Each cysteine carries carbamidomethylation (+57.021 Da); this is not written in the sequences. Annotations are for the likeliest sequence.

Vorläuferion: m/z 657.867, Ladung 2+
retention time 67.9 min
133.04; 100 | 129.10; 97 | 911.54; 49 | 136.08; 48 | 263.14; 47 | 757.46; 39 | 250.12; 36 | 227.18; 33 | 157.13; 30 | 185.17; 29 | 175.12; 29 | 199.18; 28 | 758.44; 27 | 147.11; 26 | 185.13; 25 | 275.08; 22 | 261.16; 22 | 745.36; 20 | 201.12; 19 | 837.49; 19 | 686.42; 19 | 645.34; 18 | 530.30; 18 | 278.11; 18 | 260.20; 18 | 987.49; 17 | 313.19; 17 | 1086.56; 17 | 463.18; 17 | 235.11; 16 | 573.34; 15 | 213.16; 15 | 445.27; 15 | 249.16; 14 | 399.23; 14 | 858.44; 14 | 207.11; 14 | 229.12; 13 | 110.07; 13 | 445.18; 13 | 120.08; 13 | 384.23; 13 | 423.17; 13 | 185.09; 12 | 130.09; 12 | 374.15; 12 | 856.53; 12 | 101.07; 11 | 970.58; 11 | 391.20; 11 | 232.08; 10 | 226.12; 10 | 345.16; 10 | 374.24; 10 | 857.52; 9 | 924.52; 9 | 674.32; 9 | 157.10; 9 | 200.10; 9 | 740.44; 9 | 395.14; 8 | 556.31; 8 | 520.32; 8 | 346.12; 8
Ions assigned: {"y1+": 147.11, "y2+": 261.16, "y3+": 374.24, "y5+": 573.34, "y6+": 686.42, "y7+": 757.46, "y8+": 856.53, "y9+": 970.58, "b2+": 185.13, "b3+": 345.16, "y1-H2O+": 129.10, "y1-NH3+": 130.09, "y5-NH3+": 556.31, "y7-NH3+": 740.44, "a2+": 157.13, "internal-AIQ": 313.19, "internal-ACN": 346.12, "internal-CNV": 374.15, "internal-AIQA": 384.23, "Imm-Q": 101.07, "Imm-C(cam)": 133.04}
Possible sequences:
#1 IACNVAIQALNK (high)
Calculated monoisotopic mass: 1313.7126 Da | Share of listed intensity explained: 39% | Bond coverage: 9 of 11 | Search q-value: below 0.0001 | From protein: CCT-beta (CCT2, Q59YC4) | Protein positions: 126-137 | Measured neutral mass: 1313.719 Da

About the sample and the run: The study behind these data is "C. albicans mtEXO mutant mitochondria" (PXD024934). The specimen is from Candida albicans. Sample details: material: isolated mitochondria; extract: FASP trypsin digest. The enzyme used for digestion was trypsin. Instrument and fragmentation method: LTQ Orbitrap Elite, HCD.